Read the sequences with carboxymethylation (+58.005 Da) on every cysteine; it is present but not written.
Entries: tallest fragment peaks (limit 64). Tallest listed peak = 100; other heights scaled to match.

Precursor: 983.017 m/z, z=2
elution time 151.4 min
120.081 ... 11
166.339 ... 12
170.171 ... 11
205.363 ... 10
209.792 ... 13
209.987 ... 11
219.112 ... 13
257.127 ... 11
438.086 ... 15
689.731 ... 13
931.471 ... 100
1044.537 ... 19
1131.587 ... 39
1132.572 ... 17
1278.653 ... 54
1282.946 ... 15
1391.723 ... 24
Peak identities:
931.471: y8
1044.537: y9
1131.587: y10
1278.653: y11
219.112: b2
1391.723: b12
257.127: QQ internal
120.081: F immonium
Peptide: AFVQQLFSLPCVISQAR (90%)
Modifications: only the fixed ones | Chemical formula: C89H141N23O25S | Calculated mass: 1964.0190 Da | Share of listed intensity explained: 70% | Protein match: Lysine-specific demethylase 5A (KDM5A, P29375) | Location: 828-844 | Observed mass: 1964.019 Da

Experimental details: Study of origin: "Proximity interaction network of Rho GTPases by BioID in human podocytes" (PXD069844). The sample was prepared from Homo sapiens. Experimental condition: material: immortalized podocytes, streptavidin pulldown. Digestion: trypsin. Instrument for these spectra: Orbitrap Fusion.